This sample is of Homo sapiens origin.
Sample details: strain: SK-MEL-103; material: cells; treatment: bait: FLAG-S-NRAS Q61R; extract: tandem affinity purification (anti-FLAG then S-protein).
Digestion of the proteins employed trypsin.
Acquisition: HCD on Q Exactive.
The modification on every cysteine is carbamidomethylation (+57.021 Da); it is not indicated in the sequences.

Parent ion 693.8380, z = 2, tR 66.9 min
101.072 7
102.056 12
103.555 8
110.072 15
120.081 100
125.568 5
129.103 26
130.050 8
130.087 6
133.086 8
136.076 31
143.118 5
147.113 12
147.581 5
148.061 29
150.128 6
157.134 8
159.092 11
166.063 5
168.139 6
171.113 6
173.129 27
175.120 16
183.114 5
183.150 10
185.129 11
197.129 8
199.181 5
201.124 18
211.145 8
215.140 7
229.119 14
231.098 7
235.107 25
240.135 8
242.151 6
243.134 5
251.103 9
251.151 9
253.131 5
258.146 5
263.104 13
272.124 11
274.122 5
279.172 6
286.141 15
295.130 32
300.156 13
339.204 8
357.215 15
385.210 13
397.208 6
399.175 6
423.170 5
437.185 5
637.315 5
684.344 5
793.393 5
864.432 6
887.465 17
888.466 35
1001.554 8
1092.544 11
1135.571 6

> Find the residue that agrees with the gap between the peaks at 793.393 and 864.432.
That is a gap of 71.039, so it matches alanine (A) (residue mass 71.037).

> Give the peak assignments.
mz,ion
148.061,y1 +E
295.130,y2 +F
258.146,b2 +EK
793.393,b6
864.432,b7 +A
1092.544,b9 +LD
130.050,y1-H2O
240.135,b2-H2O
102.056,a1
300.156,internal-ALD
423.170,internal-CYV
437.185,internal-LCY
120.081,immonium F
136.076,immonium Y

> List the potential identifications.
EKLCYVALDFE (prob. 98%)

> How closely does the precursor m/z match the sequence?
By calculation the m/z is 693.8341, which means an error of +5.6 ppm.

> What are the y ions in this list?
y1 and y2.

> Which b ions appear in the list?
b2, b6, b7 and b9.